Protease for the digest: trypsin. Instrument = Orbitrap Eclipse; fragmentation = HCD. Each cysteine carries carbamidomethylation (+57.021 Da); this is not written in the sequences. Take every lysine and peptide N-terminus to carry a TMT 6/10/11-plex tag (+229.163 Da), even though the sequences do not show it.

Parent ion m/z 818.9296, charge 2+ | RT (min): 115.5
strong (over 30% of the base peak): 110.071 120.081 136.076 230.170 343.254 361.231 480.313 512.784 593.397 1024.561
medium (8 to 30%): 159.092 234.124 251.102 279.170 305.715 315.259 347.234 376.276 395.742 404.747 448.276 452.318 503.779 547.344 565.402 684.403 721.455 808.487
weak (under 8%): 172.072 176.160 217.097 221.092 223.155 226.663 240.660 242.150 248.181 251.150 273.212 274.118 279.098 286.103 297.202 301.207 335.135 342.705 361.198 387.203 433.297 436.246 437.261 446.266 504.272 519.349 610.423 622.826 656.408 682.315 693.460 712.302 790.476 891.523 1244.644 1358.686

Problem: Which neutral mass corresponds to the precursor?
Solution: 1635.845 Da; that is (m/z − 1.00728) times 2.

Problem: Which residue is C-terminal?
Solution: L/I (leucine or isoleucine).

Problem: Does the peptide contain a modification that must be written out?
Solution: No, nothing to report.

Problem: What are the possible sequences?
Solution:
1) LHLQSTDYGNFL: 99%

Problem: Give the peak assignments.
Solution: b2 = 480.313; whole tag = 230.170; b3 = 593.397; imm F = 120.081; b7++ = 512.784; b1 = 343.254; imm H = 110.071; b7 = 1024.561; imm Y = 136.076; b4 = 721.455; a2 = 452.318; a1 = 315.259; b7-H2O++ = 503.779; a3 = 565.402; internal DY-CO = 251.102; b5 = 808.487; y2 = 279.170; b7-NH3++ = 504.272; internal HL = 251.150; a4 = 693.460; b6-H2O++ = 446.266; b10 = 1358.686; b9 = 1244.644; b5-H2O = 790.476; internal LQ = 242.150; internal HL-CO = 223.155; b9++ = 622.826; internal YGN = 335.135; b6-H2O = 891.523; internal DY = 279.098; internal GN = 172.072; internal YG = 221.092

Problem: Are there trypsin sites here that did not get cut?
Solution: No, none.

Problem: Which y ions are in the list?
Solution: y2.

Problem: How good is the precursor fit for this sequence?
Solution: Calc. m/z 818.9303, error -0.8 ppm.

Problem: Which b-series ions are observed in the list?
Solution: b1, b2, b3, b4, b5, b7, b9 and b10.